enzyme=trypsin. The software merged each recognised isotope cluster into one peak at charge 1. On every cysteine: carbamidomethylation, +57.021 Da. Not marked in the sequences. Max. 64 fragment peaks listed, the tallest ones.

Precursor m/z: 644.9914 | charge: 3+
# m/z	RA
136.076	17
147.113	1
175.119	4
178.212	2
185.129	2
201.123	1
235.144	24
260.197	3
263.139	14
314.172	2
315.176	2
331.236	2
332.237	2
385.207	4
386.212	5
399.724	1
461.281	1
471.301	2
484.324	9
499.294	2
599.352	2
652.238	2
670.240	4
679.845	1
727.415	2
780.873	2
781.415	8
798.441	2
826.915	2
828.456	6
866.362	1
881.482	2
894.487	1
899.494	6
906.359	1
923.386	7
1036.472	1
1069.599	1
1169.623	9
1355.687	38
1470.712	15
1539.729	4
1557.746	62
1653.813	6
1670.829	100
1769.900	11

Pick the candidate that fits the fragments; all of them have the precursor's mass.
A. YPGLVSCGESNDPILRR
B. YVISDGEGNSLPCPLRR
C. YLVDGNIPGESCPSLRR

It's B: YVISDGEGNSLPCPLRR. The matched b and y ions number 2 for A, 10 for B and 3 for C.

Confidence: 0.99
Peak labels: 136.076: immonium Y, 175.119: y1, 201.123: int. IS, 235.144: a2, 263.139: b2, 399.724: y6^2+, 781.415: y6-NH3, 798.441: y6, 826.915: y15-H2O^2+, 1169.623: y10, 1355.687: y12, 1470.712: y13, 1539.729: y14-H2O, 1557.746: y14, 1653.813: y15-NH3, 1670.829: y15, 1769.900: y16